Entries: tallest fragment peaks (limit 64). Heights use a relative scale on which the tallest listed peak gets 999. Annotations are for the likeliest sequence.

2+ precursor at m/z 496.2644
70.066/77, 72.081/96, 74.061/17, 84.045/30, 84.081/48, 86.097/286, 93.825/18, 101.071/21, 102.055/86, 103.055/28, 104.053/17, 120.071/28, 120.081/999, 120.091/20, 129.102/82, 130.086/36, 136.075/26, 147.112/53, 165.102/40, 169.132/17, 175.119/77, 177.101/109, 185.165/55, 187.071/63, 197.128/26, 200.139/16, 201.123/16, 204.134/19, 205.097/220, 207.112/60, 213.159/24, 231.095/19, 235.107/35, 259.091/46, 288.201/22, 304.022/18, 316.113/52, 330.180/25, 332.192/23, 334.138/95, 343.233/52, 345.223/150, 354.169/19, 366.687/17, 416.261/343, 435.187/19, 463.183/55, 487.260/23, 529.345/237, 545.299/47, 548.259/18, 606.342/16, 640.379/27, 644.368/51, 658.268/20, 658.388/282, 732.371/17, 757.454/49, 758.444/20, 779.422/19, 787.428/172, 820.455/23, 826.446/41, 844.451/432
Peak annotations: 84.05 -> immonium E-H2O, 86.10 -> immonium L/I, 102.06 -> immonium E, 120.08 -> immonium F, 175.12 -> y1, 177.10 -> a2, 187.07 -> internal-GE, 205.10 -> b2, 259.09 -> internal-EE, 288.20 -> y2, 316.11 -> internal-GEE, 334.14 -> b3, 345.22 -> y3, 416.26 -> y4, 435.19 -> a4, 463.18 -> b4, 487.26 -> prec-H2O 2+, 529.35 -> y5, 640.38 -> y6-H2O, 658.39 -> y6, 787.43 -> y7, 826.45 -> y8-H2O, 844.45 -> y8
Candidate peptides:
- FGEEIAGIR [0.99]
Chemical formula: C44H70N12O14
Mass error: +0.8 ppm
Cleavages seen: 8 of 8
Observed mass: 990.514 Da
Residues the ladder does not order: none

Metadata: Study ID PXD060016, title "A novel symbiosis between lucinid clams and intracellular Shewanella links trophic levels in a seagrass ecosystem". Conditions of this sample: organism: Loripes orbiculatus with symbionts (Candidatus Thiodiazotropha taylori, Shewanella sp.); material: gill tissue; setting: intertidal seagrass sediment. Digest: trypsin. Which instrument and fragmentation? Q Exactive HF and HCD.